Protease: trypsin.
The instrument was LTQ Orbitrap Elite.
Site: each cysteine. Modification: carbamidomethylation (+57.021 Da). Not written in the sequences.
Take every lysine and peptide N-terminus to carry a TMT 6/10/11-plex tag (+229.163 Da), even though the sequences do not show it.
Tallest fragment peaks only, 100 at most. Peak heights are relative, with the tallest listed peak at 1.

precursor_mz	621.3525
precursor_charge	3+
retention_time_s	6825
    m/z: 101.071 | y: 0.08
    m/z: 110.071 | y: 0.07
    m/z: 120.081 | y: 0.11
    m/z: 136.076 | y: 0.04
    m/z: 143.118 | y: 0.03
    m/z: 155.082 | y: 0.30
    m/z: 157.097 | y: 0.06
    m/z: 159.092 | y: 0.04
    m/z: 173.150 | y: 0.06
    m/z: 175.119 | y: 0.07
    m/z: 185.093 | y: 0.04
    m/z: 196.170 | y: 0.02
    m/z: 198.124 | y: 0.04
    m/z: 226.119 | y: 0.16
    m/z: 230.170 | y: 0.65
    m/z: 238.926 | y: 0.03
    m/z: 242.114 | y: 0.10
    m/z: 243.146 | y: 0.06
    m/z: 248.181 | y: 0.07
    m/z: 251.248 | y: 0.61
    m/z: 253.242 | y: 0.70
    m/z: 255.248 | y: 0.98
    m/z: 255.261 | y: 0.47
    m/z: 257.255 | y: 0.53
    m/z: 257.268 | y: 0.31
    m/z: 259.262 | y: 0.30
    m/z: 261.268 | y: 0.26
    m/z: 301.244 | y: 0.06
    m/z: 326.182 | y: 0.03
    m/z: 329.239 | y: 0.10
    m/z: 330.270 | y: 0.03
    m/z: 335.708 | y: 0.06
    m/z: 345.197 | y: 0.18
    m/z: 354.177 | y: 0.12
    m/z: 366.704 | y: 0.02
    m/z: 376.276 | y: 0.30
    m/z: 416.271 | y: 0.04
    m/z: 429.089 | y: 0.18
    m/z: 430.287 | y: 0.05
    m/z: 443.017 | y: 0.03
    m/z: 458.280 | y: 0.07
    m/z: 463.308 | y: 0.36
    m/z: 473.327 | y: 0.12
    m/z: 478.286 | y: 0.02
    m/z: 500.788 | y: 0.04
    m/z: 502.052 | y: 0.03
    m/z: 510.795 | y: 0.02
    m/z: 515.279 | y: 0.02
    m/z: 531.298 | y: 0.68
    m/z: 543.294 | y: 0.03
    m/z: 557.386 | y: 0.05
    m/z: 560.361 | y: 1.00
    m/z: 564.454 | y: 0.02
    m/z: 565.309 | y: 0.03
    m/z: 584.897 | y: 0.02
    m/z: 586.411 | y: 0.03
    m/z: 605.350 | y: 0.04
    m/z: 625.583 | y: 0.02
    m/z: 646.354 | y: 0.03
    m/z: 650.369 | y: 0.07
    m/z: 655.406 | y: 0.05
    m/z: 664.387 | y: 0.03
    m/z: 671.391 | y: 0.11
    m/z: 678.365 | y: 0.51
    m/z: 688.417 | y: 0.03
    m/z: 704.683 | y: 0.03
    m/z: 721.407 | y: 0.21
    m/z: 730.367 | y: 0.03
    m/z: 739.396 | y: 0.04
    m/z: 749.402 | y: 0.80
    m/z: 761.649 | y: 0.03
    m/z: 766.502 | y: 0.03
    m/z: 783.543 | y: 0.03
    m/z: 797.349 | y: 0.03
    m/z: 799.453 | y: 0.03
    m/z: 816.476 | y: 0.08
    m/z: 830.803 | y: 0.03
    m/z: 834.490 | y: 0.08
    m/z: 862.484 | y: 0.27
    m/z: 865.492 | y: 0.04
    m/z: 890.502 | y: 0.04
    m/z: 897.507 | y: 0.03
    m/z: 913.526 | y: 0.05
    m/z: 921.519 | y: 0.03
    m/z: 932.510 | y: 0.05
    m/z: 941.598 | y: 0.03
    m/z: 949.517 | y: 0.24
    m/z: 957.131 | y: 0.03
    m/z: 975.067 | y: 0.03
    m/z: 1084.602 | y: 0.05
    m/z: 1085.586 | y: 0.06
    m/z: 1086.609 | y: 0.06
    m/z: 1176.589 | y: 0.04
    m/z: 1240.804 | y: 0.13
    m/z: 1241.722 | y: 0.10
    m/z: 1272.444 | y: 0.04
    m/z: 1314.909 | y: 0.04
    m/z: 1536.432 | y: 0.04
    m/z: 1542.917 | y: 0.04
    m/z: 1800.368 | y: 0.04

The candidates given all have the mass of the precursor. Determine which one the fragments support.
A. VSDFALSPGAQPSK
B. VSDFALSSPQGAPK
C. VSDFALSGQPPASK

Option A, VSDFALSPGAQPSK. b and y ion matches: 14 for A, 11 for B and 11 for C.

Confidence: 0.99
Peaks accounted for:
  376.276 y1
  463.308 y2
  560.361 y3
  688.417 y4
  816.476 y6
  913.526 y7
  500.788 y8^2+
  329.239 b1
  416.271 b2
  531.298 b3
  678.365 b4
  749.402 b5
  862.484 b6
  949.517 b7
  671.391 y4-NH3
  335.708 y4-H2O^2+
  799.453 y6-NH3
  1085.586 b9-H2O
  301.244 a1
  650.369 a4
  721.407 a5
  834.490 a6
  921.519 a7
  226.119 int(PGA)
  242.114 int(SPG)
  354.177 int(PGAQ)
  101.071 Imm-Q
  120.081 Imm-F
  230.170 cleaved tag